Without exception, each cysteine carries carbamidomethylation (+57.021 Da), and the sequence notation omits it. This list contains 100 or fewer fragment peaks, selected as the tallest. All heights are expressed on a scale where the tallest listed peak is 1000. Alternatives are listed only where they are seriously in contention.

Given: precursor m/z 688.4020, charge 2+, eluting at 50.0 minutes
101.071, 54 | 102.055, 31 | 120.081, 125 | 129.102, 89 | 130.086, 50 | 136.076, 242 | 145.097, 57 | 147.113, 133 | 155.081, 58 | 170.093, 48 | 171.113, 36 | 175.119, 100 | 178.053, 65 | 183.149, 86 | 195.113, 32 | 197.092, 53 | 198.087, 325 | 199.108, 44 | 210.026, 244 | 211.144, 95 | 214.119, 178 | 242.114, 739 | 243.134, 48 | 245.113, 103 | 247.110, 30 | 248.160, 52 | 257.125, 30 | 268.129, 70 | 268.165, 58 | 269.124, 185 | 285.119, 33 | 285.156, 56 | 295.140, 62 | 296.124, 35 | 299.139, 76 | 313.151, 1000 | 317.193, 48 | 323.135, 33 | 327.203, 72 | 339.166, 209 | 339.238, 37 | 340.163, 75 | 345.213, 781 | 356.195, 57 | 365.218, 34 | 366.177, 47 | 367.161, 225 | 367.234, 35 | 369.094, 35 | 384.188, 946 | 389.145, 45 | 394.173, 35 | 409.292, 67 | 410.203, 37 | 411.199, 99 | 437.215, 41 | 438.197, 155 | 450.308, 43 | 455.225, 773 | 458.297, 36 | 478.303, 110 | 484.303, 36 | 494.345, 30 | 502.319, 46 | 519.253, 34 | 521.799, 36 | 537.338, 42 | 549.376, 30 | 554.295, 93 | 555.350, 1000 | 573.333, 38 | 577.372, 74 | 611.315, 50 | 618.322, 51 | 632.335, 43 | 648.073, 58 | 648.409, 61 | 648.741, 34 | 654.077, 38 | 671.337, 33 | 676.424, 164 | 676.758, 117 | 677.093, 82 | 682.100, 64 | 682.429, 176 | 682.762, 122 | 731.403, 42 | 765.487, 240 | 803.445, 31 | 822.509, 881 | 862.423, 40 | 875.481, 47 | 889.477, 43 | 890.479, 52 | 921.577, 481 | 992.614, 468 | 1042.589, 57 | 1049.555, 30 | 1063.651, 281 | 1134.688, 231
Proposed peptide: (+26)-TNAAAVGPIPLPTK
Certainty: 45%
Other candidates: something else (55%)
Precursor neutral mass: 1374.789 Da
Annotated peaks:
129.102 y(1)-18
130.086 y(1)-17
147.113 y(1)
155.081 internal-GP
171.113 internal-AV
183.149 internal-PI-28
199.108 internal-PT
211.144 internal-PI
214.119 a(2)
242.114 b(2)
248.160 y(2)
257.125 internal-NAA
268.165 internal-GPI
285.156 a(3)
295.140 b(3)-18
296.124 b(3)-17
313.151 b(3)
327.203 y(3)-18
345.213 y(3)
356.195 a(4)
365.218 internal-GPIP
366.177 b(4)-18
367.161 b(4)-17
367.234 internal-VGPI
384.188 b(4)
437.215 b(5)-18
438.197 b(5)-17
455.225 b(5)
458.297 y(4)
537.338 y(5)-18
554.295 b(6)
555.350 y(5)
611.315 b(7)
765.487 y(7)
803.445 b(9)-18
822.509 y(8)
921.577 y(9)
992.614 y(10)
1063.651 y(11)
1134.688 y(12)

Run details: The origin of the sample is Synechocystis sp. PCC 6803 substr. GT-I. Experimental condition: strain: PCC 6803 substrain GT-I; material: cells; medium: BG-11; setting: turbidostat photobioreactor, artificial day-night light regime, 7% CO2. Digestion of the proteins employed trypsin. Precursors were fragmented using HCD; instrument: Q Exactive HF.